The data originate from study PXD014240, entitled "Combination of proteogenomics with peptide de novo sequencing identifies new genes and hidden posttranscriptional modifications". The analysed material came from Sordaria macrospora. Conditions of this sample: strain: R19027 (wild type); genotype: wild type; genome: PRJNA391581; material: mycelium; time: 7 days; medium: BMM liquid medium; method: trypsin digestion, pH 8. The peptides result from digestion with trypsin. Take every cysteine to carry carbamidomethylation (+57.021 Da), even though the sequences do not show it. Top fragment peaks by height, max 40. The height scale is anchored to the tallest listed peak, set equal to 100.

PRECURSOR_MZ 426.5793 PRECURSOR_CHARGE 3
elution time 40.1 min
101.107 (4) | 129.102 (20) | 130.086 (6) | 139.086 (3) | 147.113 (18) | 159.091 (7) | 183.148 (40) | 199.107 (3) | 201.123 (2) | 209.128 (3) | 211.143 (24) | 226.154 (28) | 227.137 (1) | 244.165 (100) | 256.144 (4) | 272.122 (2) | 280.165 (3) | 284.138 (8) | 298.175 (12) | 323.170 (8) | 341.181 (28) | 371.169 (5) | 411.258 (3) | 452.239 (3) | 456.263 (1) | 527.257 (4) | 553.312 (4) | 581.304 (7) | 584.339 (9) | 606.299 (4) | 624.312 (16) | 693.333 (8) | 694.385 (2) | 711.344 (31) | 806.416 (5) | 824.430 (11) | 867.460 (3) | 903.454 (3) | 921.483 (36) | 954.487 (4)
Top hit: LPISPWPKDPK
Certainty: 80%
Other possibilities: IPLSPWPKDPK (prob. 15%)
The I/L forms fit the peaks equally well.
Neutral mass: 1276.716 Da
Ions assigned for the first candidate:
101.107 (4) K immonium | 129.102 (20) y1-H2O | 130.086 (6) y1-NH3 | 139.086 (3) unknown | 147.113 (18) y1 | 159.091 (7) W immonium | 183.148 (40) a2 | 199.107 (3) unknown | 201.123 (2) int IS | 209.128 (3) unknown | 211.143 (24) b2 | 226.154 (28) y2-H2O | 227.137 (1) y2-NH3 | 244.165 (100) y2 | 256.144 (4) int PW-CO | 272.122 (2) unknown | 280.165 (3) int PIS-H2O | 284.138 (8) int PW | 298.175 (12) int PIS | 323.170 (8) unknown | 341.181 (28) y3-H2O | 371.169 (5) int SPW | 411.258 (3) b4 | 452.239 (3) unknown | 456.263 (1) unknown | 527.257 (4) int WPKD | 553.312 (4) unknown | 581.304 (7) int PISPW | 584.339 (9) y5 | 606.299 (4) unknown | 624.312 (16) int PWPKD | 693.333 (8) unknown | 694.385 (2) b6 | 711.344 (31) unknown | 806.416 (5) unknown | 824.430 (11) unknown | 867.460 (3) y7 | 903.454 (3) unknown | 921.483 (36) unknown | 954.487 (4) y8